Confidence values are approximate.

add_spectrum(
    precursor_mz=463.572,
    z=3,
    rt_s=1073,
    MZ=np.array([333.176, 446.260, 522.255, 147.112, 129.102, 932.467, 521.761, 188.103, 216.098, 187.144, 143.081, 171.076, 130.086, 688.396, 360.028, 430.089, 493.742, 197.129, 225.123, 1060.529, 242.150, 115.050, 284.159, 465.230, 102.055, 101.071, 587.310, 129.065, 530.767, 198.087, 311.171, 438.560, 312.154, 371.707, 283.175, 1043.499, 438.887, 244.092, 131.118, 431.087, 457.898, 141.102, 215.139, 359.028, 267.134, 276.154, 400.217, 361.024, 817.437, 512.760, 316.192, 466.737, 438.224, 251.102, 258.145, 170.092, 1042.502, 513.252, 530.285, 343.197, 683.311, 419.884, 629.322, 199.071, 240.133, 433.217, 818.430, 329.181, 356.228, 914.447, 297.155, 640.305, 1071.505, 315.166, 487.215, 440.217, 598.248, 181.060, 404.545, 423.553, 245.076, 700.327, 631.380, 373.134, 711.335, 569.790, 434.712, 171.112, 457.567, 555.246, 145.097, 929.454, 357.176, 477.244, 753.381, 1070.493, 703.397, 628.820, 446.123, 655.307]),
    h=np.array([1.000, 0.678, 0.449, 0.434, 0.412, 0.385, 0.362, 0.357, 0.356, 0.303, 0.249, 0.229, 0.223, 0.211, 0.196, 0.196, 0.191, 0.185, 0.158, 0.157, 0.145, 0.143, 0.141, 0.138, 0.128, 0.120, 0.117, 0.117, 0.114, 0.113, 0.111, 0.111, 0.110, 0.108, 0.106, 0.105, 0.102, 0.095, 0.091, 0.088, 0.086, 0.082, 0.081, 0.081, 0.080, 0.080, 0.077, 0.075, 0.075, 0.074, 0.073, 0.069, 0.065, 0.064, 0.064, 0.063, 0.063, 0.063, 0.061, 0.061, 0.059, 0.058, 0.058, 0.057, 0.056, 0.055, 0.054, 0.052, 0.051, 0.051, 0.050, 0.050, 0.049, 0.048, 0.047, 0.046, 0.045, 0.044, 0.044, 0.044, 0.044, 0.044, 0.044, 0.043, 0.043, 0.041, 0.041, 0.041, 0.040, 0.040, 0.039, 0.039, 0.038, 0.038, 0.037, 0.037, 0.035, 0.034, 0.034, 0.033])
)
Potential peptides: {"NTIQDEK[GG]IGEK": "high"}
Modified residues: a diglycine remnant of ubiquitin on K7; Theoretical neutral mass: 1387.6943 Da; Share of listed intensity explained: 64%; Bond coverage: 9 of 10; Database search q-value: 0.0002; Precursor neutral mass: 1387.694 Da; Residues the ladder does not order: N1-T2
Peak assignments: imm(Q) at 101.071, imm(E) at 102.055, y1-H2O at 129.102, y1-NH3 at 130.086, y1 at 147.112, internal-IG at 171.112, internal-TI-CO at 187.144, a2 at 188.103, internal-TI-H2O at 197.129, b2-H2O at 198.087, b2-NH3 at 199.071, internal-TI at 215.139, b2 at 216.098, internal-IQ at 242.150, internal-QD at 244.092, internal-DE at 245.076, y2-H2O at 258.145, y2 at 276.154, b3-H2O at 311.171, b3-NH3 at 312.154, y3-H2O at 315.166, b3 at 329.181, y3 at 333.176, internal-TIQ at 343.197, internal-K[GG]I at 356.228, internal-IQD at 357.176, internal-QDE at 373.134, y6-H2O++ at 400.217, b4-NH3 at 440.217, y4 at 446.260, p-H2O+++ at 457.567, p-NH3+++ at 457.898, y7++ at 466.737, internal-DEK[GG] at 487.215, y8-H2O++ at 521.761, y8-NH3++ at 522.255, y8++ at 530.767, y9++ at 587.310, y10-NH3++ at 629.322, y5 at 688.396, y6 at 817.437, y7-H2O at 914.447, y7 at 932.467, y8-NH3 at 1043.499, y8 at 1060.529

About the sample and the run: The sample originates from Arabidopsis thaliana. Recorded for this sample: material: seedling; treatment: dexamethasone (DEX); dose: 10 uM; time: 6 h; medium: Murashige and Skoog medium; extract: ubiquitin remnant (K-ε-GG) peptide immunoprecipitation. Protease for the digest: trypsin. Fragmentation was carried out by HCD, with Q Exactive Plus as the instrument.